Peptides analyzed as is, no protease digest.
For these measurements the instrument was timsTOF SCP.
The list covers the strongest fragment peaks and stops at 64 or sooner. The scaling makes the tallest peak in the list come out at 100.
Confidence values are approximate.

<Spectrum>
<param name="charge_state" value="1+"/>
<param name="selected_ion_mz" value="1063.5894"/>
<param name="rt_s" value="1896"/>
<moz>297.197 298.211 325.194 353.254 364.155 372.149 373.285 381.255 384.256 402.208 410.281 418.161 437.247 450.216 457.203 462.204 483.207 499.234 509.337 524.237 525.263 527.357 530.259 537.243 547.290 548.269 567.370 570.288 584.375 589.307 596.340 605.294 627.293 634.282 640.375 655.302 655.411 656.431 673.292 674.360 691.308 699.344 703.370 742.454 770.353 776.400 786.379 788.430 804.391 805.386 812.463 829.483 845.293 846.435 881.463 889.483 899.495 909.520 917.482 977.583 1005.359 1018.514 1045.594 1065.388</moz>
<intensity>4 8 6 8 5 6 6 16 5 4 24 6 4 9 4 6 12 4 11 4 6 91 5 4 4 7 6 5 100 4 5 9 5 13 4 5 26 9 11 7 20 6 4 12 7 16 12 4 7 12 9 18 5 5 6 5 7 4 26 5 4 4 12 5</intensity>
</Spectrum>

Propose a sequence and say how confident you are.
{"FSSSAGPGLLK": "99%"}

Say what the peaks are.
584.38 (y6), 527.36 (y5), 655.41 (y7), 917.48 (b10), 691.31 (b8), 829.48 (y9), 381.26 (int PGLL), 776.40 (a9), 634.28 (b7), 742.45 (y8), 786.38 (b9-H2O), 1045.59 (prec-H2O), 673.29 (b8-H2O), 812.46 (y9-NH3), 899.50 (b10-H2O), 804.39 (b9), 325.19 (int GPGL), 373.29 (y3), 567.37 (y6-NH3), 462.20 (b5-H2O), 889.48 (a10), 537.24 (b6)